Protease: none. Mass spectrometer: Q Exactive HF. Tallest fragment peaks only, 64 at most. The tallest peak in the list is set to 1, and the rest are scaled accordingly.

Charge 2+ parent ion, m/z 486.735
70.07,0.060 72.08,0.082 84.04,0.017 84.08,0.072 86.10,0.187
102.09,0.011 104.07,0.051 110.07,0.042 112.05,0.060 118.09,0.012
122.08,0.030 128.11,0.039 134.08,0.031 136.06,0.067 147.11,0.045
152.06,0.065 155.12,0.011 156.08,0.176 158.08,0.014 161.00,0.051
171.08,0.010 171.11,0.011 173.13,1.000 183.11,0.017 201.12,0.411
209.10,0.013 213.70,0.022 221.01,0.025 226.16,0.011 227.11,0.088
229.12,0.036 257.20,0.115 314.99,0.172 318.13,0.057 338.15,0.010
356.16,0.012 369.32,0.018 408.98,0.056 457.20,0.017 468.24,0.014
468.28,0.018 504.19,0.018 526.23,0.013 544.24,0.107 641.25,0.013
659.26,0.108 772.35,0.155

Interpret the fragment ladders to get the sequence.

The neutral mass is 971.455 Da for the 2+ precursor at m/z 486.735.

Take water plus a proton (19.018) as the start and read the y series from the C-terminus:
y1 156.08: +137.06 = H
y2 227.11: +71.03 = A
y3 356.16: +129.05 = E
y4 457.20: +101.04 = T
y5 544.24: +87.04 = S
y6 659.26: +115.02 = D
y7 772.35: +113.09 = L/I
Intact peptide (MH+) less the final y ion: 200.11 = a gap (could be L/I + S, or T + V, in either order)

Putting the steps together: [200.11]LDSTEAH. This is not a full sequence. Read L as L or I.

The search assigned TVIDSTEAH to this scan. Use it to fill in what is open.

200.11 Da is TV, whose residues add up to 200.116.
The peptide's calculated mass is 971.456 Da.

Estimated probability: 0.99
Peaks accounted for:
y1 +H 156.08
y2 +A 227.11
y3 +E 356.16
y4 +T 457.20
y5 +S 544.24
y6 +D 659.26
y7 +I 772.35
b2 +TV 201.12
y2-H2O 209.10
y3-H2O 338.15
y5-H2O 526.23
y6-H2O 641.25
b2-H2O 183.11
a2 173.13
internal ID 229.12
internal STE 318.13
V immonium 72.08
E-H2O immonium 84.04
L/I immonium 86.10
H immonium 110.07